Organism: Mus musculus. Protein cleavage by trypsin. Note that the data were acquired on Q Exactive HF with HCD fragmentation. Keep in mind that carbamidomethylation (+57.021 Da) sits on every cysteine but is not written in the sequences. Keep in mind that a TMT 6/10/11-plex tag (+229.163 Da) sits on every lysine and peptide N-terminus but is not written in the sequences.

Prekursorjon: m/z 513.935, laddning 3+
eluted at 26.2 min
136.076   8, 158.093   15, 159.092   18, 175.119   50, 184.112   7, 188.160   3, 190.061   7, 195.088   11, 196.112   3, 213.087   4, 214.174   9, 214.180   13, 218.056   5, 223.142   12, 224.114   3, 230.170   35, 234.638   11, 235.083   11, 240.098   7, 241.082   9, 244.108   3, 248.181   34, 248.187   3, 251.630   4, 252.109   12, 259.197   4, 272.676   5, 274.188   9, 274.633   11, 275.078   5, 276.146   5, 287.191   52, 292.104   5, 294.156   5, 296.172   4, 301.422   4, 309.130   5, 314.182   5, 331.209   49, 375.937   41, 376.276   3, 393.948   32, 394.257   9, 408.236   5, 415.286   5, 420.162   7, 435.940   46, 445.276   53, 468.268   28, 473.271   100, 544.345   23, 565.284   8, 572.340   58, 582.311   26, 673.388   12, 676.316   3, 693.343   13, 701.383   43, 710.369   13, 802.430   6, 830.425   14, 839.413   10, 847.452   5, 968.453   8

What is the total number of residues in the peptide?
Residues: 11.

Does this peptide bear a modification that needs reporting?
None.

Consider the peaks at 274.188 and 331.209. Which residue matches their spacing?
The residue matching the gap of 57.021 is glycine (G), residue mass 57.021.

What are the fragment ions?
175.119 is y1 +R, 274.188 is y2 +V, 331.209 is y3 +G, 468.268 is y4 +H, 234.638 is y4++, 582.311 is y5 +N, 710.369 is y6 +Q, 839.413 is y7 +E, 968.453 is y8 +E, 287.191 is b1 +G, 473.271 is b2 +W, 572.340 is b3 +V, 701.383 is b4 +E, 830.425 is b5 +E, 158.093 is y1-NH3, 314.182 is y3-NH3, 565.284 is y5-NH3, 693.343 is y6-NH3, 259.197 is a1, 445.276 is a2, 544.345 is a3, 673.388 is a4, 802.430 is a5, 195.088 is internal-HG, 224.114 is internal-NH-CO, 252.109 is internal-NH, 294.156 is internal-HGV, 309.130 is internal-NHG, 159.092 is immonium W, 230.170 is whole tag

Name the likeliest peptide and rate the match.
{"GWVEEQNHGVR": 0.99}

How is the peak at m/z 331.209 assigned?
Assignment for m/z 331.209: y3, i.e. the last 3 residues (GVR), charge 1+.